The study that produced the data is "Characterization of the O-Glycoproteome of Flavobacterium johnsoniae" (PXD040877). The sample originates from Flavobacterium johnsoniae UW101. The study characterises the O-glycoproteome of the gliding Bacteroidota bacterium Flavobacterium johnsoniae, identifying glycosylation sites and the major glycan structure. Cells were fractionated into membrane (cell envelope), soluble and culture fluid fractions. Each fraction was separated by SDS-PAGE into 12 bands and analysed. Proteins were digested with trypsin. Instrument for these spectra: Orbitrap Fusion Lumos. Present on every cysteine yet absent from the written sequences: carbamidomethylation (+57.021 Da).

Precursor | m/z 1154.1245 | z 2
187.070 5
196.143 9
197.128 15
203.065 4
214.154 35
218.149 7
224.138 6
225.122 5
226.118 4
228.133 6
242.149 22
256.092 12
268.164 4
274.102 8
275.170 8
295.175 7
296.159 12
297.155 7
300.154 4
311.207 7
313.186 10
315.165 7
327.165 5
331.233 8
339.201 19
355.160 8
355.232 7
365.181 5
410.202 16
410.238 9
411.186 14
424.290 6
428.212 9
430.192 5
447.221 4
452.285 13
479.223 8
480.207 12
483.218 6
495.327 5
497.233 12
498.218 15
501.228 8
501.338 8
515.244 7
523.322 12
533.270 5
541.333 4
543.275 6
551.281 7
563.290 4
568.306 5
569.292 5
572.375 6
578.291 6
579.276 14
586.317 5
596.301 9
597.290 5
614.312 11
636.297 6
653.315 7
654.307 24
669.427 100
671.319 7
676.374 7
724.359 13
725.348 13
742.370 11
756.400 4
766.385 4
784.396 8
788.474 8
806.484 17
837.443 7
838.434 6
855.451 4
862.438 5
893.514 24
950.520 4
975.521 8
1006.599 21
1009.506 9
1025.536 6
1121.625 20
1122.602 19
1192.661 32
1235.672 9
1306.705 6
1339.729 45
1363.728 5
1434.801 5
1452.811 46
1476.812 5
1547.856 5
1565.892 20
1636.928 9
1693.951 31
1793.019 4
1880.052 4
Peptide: QIADSVGAILFADISHPAGLIAK (prob. 90%)
Mods: none
Error: -12.6 ppm
Share of listed intensity explained: 72%
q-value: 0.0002
Protein: Serine hydroxymethyltransferase (glyA, A5FEF4)
Neutral mass: 2306.234 Da
Residues the ladder does not order: Q1-I2, G19-L20, A22-K23
Peak identities: int(AD) 187.07 | int(DS) 203.07 | a2 214.15 | y2 218.15 | b2-H2O 224.14 | b2-NH3 225.12 | int(PAG) 226.12 | int(VGA) 228.13 | b2 242.15 | int(ADS-H2O) 256.09 | int(ADS) 274.10 | b3-H2O 295.18 | b3-NH3 296.16 | int(IAD) 300.15 | b3 313.19 | int(SVGA) 315.17 | y3 331.23 | int(PAGL) 339.20 | int(GAIL) 355.23 | b4-H2O 410.20 | b4-NH3 411.19 | b4 428.21 | int(LFAD) 447.22 | int(PAGLI) 452.29 | b5-H2O 497.23 | b5-NH3 498.22 | y5 501.34 | b5 515.24 | int(PAGLIA) 523.32 | y6 572.38 | a6 586.32 | b6-H2O 596.30 | b6-NH3 597.29 | b6 614.31 | b7-NH3 654.31 | y7 669.43 | b8-H2O 724.36 | b8-NH3 725.35 | b8 742.37 | y8 806.48 | b9-H2O 837.44 | b9-NH3 838.43 | b9 855.45 | y9 893.51 | b10-H2O 950.52 | y10 1006.60 | y11 1121.63 | y12 1192.66 | y13 1339.73 | y14-H2O 1434.80 | y14 1452.81 | y15 1565.89 | y16 1636.93 | y17 1693.95 | y18 1793.02 | y19 1880.05